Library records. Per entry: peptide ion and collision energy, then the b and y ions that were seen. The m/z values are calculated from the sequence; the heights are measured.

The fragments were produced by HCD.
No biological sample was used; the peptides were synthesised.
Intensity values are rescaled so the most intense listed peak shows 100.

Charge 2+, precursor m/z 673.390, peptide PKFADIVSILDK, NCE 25
peak 147.113 / 23 "y1"
peak 226.155 / 78 "b2"
peak 262.140 / 20 "y2"
peak 373.223 / 18 "b3"
peak 375.224 / 17 "y3"
peak 444.261 / 8 "b4"
peak 488.308 / 3 "y4"
peak 559.287 / 17 "b5"
peak 575.340 / 20 "y5"
peak 600.337 / 8 "b11²⁺"
peak 624.864 / 38 "y11²⁺"
peak 672.372 / 13 "b6"
peak 674.408 / 15 "y6"
peak 771.440 / 15 "b7"
peak 787.492 / 20 "y7"
peak 858.472 / 3 "b8"
peak 902.519 / 16 "y8"
peak 971.556 / 12 "b9"
peak 973.556 / 29 "y9"
peak 1084.640 / 13 "b10"
peak 1120.625 / 100 "y10"
peak 1199.667 / 14 "b11"

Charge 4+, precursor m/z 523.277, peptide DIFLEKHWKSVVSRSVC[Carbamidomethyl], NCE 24
peak 179.048 / 10 "y1"
peak 229.118 / 11 "b2"
peak 278.117 / 1 "y2"
peak 354.179 / 1 "y6²⁺"
peak 376.187 / 1 "b3"
peak 448.900 / 1 "y11³⁺"
peak 461.919 / 1 "b11³⁺"
peak 489.271 / 1 "b4"
peak 491.598 / 2 "y12³⁺"
peak 494.942 / 1 "b12³⁺"
peak 511.277 / 1 "y9²⁺"
peak 521.250 / 1 "y4"
peak 534.612 / 2 "y13³⁺"
peak 535.277 / 1 "b8²⁺"
peak 572.307 / 10 "y14³⁺"
peak 575.986 / 1 "b14³⁺"
peak 599.324 / 1 "b9²⁺"
peak 604.316 / 1 "y10²⁺"
peak 604.997 / 2 "b15³⁺"
peak 608.282 / 10 "y5"
peak 621.330 / 100 "y15³⁺"
peak 638.019 / 17 "b16³⁺"
peak 659.024 / 1 "y16³⁺"
peak 672.846 / 2 "y11²⁺"
peak 692.375 / 2 "b11²⁺"
peak 707.350 / 3 "y6"
peak 736.893 / 1 "y12²⁺"
peak 801.414 / 2 "y13²⁺"
peak 806.419 / 1 "y7"
peak 857.956 / 1 "y14²⁺"
peak 893.451 / 2 "y8"

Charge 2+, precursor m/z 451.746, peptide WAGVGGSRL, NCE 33
peak 132.102 / 1 "y1"
peak 258.124 / 21 "b2"
peak 288.203 / 2 "y2"
peak 315.145 / 18 "b3"
peak 375.235 / 2 "y3"
peak 432.257 / 7 "y4"
peak 489.278 / 62 "y5"
peak 588.346 / 21 "y6"
peak 645.368 / 100 "y7"
peak 716.405 / 75 "y8"

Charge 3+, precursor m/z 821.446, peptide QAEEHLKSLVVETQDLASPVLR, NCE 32
peak 175.119 / 42 "y1"
peak 200.103 / 10 "b2"
peak 288.203 / 7 "y2"
peak 329.146 / 8 "b3"
peak 462.233 / 19 "b8²⁺"
peak 484.324 / 43 "y4"
peak 518.775 / 6 "b9²⁺"
peak 568.309 / 8 "b10²⁺"
peak 571.356 / 59 "y5"
peak 595.247 / 7 "b5"
peak 642.393 / 100 "y6"
peak 682.364 / 10 "b12²⁺"
peak 708.331 / 33 "b6"
peak 755.477 / 77 "y7"
peak 836.426 / 7 "b7"
peak 854.431 / 7 "b15²⁺"
peak 870.504 / 92 "y8"
peak 923.458 / 4 "b8"
peak 998.563 / 41 "y9"
peak 1036.542 / 6 "b9"
peak 1099.611 / 51 "y10"
peak 1135.611 / 12 "b10"
peak 1228.653 / 35 "y11"
peak 1327.722 / 26 "y12"
peak 1426.790 / 6 "y13"

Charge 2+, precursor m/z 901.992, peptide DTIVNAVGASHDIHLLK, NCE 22
peak 330.166 / 24 "b3"
peak 373.281 / 8 "y3"
peak 429.234 / 18 "b4"
peak 510.340 / 24 "y4"
peak 614.314 / 40 "b6"
peak 623.424 / 11 "y5"
peak 687.878 / 23 "y13²⁺"
peak 713.383 / 15 "b7"
peak 715.855 / 19 "b14²⁺"
peak 737.412 / 26 "y14²⁺"
peak 738.451 / 12 "y6"
peak 772.397 / 37 "b15²⁺"
peak 793.954 / 10 "y15²⁺"
peak 828.939 / 72 "b16²⁺"
peak 844.478 / 19 "y16²⁺"
peak 875.510 / 15 "y7"
peak 962.542 / 26 "y8"
peak 1033.579 / 16 "y9"
peak 1090.600 / 100 "y10"
peak 1180.559 / 17 "b12"
peak 1189.669 / 40 "y11"
peak 1260.706 / 14 "y12"
peak 1293.643 / 15 "b13"
peak 1374.749 / 32 "y13"
peak 1473.817 / 10 "y14"

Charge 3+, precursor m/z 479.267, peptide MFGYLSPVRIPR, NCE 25
peak 175.119 / 1 "y1"
peak 272.172 / 1 "y2"
peak 279.116 / 6 "b2"
peak 336.138 / 2 "b3"
peak 369.243 / 1 "y6²⁺"
peak 385.256 / 1 "y3"
peak 412.759 / 3 "y7²⁺"
peak 469.301 / 8 "y8²⁺"
peak 499.201 / 1 "b4"
peak 550.832 / 7 "y9²⁺"
peak 579.343 / 100 "y10²⁺"
peak 652.877 / 47 "y11²⁺"
peak 737.478 / 1 "y6"

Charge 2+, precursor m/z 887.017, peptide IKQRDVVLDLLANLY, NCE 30
peak 182.081 / 6 "y1"
peak 242.186 / 3 "b2"
peak 295.165 / 24 "y2"
peak 370.245 / 1 "b3"
peak 409.208 / 8 "y3"
peak 476.801 / 4 "b8²⁺"
peak 480.245 / 7 "y4"
peak 526.346 / 4 "b4"
peak 534.314 / 27 "b9²⁺"
peak 590.856 / 80 "b10²⁺"
peak 593.329 / 4 "y5"
peak 641.373 / 6 "b5"
peak 647.398 / 63 "b11²⁺"
peak 682.917 / 66 "b12²⁺"
peak 706.413 / 3 "y6"
peak 739.938 / 100 "b13²⁺"
peak 740.441 / 52 "b6"
peak 796.480 / 70 "b14²⁺"
peak 830.475 / 1 "y14²⁺"
peak 839.510 / 15 "b7"
peak 934.524 / 1 "y8"
peak 952.594 / 14 "b8"
peak 1067.621 / 22 "b9"
peak 1180.705 / 17 "b10"
peak 1293.789 / 21 "b11"
peak 1364.826 / 18 "b12"
peak 1478.869 / 7 "b13"
peak 1531.848 / 2 "y13"

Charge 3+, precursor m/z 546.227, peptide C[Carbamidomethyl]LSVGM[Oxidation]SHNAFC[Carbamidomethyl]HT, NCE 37
peak 120.066 / 4 "y1"
peak 257.124 / 100 "y2"
peak 274.122 / 75 "b2"
peak 361.154 / 41 "b3"
peak 417.155 / 42 "y3"
peak 443.685 / 19 "y7²⁺"
peak 487.201 / 16 "y8²⁺"
peak 564.224 / 25 "y4"
peak 589.229 / 32 "y10²⁺"
peak 635.261 / 34 "y5"
peak 682.280 / 5 "y12²⁺"
peak 749.304 / 48 "y6"
peak 886.362 / 24 "y7"
peak 973.394 / 36 "y8"
peak 1177.451 / 6 "y10"

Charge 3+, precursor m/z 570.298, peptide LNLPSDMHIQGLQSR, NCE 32
peak 175.119 / 2 "y1"
peak 228.134 / 66 "b2"
peak 262.151 / 2 "y2"
peak 341.218 / 5 "b3"
peak 344.690 / 1 "y6²⁺"
peak 390.210 / 3 "y3"
peak 401.233 / 1 "y7²⁺"
peak 454.718 / 1 "b8²⁺"
peak 469.762 / 8 "y8²⁺"
peak 503.294 / 1 "y4"
peak 535.282 / 9 "y9²⁺"
peak 560.315 / 13 "y5"
peak 592.796 / 6 "y10²⁺"
peak 636.312 / 18 "y11²⁺"
peak 640.330 / 1 "b6"
peak 684.838 / 100 "y12²⁺"
peak 688.374 / 23 "y6"
peak 741.380 / 17 "y13²⁺"
peak 798.402 / 3 "y14²⁺"
peak 801.458 / 16 "y7"
peak 908.429 / 1 "b8"
peak 938.517 / 8 "y8"
peak 1069.557 / 2 "y9"
peak 1184.584 / 1 "y10"
peak 1271.616 / 2 "y11"
peak 1368.669 / 2 "y12"